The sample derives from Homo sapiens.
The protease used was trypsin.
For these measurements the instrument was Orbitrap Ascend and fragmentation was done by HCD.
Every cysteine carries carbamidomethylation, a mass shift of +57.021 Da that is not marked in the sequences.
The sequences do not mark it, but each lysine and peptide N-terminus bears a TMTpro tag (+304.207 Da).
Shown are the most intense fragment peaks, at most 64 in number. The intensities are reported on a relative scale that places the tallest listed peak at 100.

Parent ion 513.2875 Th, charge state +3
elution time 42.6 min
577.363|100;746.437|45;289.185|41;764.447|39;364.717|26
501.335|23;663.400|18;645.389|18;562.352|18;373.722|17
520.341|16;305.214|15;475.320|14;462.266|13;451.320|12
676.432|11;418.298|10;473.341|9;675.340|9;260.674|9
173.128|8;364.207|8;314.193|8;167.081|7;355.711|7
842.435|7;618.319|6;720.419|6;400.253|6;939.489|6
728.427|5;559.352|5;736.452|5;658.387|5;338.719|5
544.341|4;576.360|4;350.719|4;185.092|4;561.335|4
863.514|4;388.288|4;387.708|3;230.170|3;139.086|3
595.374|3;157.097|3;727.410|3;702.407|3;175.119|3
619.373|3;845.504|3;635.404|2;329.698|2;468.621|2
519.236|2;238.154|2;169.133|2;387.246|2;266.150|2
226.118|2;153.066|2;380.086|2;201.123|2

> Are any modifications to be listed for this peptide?
Yes, record phosphorylation on S8.

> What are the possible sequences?
  LGSTTVGS[Phospho]K (prob. 99%)

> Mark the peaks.
577.36 -> y3-H3PO4 | 746.44 -> b5-H2O | 289.19 -> y3-H3PO4++ | 764.45 -> b5 | 663.40 -> b4 | 645.39 -> b4-H2O | 562.35 -> b3 | 520.34 -> y2-H3PO4 | 305.21 -> whole tag | 475.32 -> b2 | 451.32 -> y1 | 676.43 -> y4-H3PO4 | 418.30 -> b1 | 675.34 -> y3 | 260.67 -> y2-H3PO4++ | 173.13 -> internal TV-CO | 618.32 -> y2 | 736.45 -> a5 | 338.72 -> y4-H3PO4++ | 544.34 -> b3-H2O | 863.51 -> b6 | 387.71 -> y4++ | 157.10 -> internal VG | 845.50 -> b6-H2O | 635.40 -> a4 | 201.12 -> internal TV

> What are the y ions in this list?
y1, y2, y3 and y4.